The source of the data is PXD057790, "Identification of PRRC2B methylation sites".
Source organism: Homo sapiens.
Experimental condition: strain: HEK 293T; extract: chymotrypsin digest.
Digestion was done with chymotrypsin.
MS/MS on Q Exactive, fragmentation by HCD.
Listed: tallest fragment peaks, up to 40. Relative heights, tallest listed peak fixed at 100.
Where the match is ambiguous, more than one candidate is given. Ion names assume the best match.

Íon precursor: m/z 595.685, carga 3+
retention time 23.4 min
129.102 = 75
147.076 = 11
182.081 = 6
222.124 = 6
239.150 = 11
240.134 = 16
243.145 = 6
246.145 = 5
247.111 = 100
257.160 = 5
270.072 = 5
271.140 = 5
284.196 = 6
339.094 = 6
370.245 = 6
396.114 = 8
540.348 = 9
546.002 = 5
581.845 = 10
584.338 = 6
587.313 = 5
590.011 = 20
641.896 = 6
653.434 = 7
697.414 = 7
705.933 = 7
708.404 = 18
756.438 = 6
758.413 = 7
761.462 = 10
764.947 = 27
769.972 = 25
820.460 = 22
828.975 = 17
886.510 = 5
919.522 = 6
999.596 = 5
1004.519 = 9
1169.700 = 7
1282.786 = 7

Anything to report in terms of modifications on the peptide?
No, none.

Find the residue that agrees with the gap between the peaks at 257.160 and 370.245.
The peaks are 113.085 apart, matching leucine or isoleucine (L/I) with residue mass 113.084.

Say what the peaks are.
247.111 y2 +PM, 1004.519 y9, 708.404 y13 2+, 764.947 y14 2+ +I, 828.975 y15 2+ +Q, 257.160 b2 +KQ, 370.245 b3 +I, 540.348 b5 +GI, 653.434 b6 +I, 769.972 b14 2+, 756.438 y14-NH3 2+, 820.460 y15-NH3 2+, 239.150 b2-H2O, 240.134 b2-NH3, 761.462 b14-NH3 2+, 590.011 p-NH3 3+, 243.145 int NK, 284.196 int IGI

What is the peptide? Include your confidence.
KQIGIIKTNKKTGQPM [99%]

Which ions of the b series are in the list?
b2, b3, b5, b6 and b14.

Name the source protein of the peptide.
RNA-binding protein FUS (FUS, P35637), residues 306 to 321.